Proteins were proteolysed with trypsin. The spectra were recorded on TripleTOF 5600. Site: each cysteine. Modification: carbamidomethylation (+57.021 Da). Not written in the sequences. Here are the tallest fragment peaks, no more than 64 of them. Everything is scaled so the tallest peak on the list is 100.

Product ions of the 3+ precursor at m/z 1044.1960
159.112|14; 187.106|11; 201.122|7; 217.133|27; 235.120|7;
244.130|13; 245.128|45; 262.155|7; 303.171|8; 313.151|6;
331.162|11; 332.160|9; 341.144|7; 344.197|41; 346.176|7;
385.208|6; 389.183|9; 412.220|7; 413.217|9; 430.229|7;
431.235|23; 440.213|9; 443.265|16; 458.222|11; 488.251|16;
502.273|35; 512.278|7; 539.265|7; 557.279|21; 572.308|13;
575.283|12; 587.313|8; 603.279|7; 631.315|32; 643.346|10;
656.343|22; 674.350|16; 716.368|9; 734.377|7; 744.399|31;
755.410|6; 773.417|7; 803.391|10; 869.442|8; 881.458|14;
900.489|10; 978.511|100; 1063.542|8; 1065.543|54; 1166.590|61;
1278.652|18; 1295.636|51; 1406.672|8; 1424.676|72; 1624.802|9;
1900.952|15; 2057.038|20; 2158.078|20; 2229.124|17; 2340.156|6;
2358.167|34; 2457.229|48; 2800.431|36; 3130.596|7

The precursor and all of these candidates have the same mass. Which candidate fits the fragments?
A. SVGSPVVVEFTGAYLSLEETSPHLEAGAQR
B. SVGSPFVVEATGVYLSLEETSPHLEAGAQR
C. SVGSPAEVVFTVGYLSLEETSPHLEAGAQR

Choose B, SVGSPFVVEATGVYLSLEETSPHLEAGAQR. Totals of matched b and y ions: 17 for A, 26 for B and 19 for C.

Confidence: 99%
Interpreted peaks:
a2 159.112
b2 187.106
int. LS 201.122
int. PF-CO 217.133
int. PH 235.120
b3 244.130
int. PF 245.128
b4-H2O 313.151
b4 331.162
int. SPF 332.160
int. PFV 344.197
int. GSPF 389.183
y4 431.235
int. PFVV 443.265
y5 502.273
int. PFVVE 572.308
b6 575.283
y6 631.315
int. PFVVEA 643.346
b7-H2O 656.343
b7 674.350
y7 744.399
b8-H2O 755.410
b8 773.417
y16++ 869.442
y8 881.458
y9 978.511
y10 1065.543
y11 1166.590
y24++ 1278.652
y12 1295.636
y13-H2O 1406.672
y13 1424.676
y15 1624.802
y17 1900.952
y19 2057.038
y20 2158.078
y21 2229.124
y22-H2O 2340.156
y22 2358.167
y23 2457.229
y26 2800.431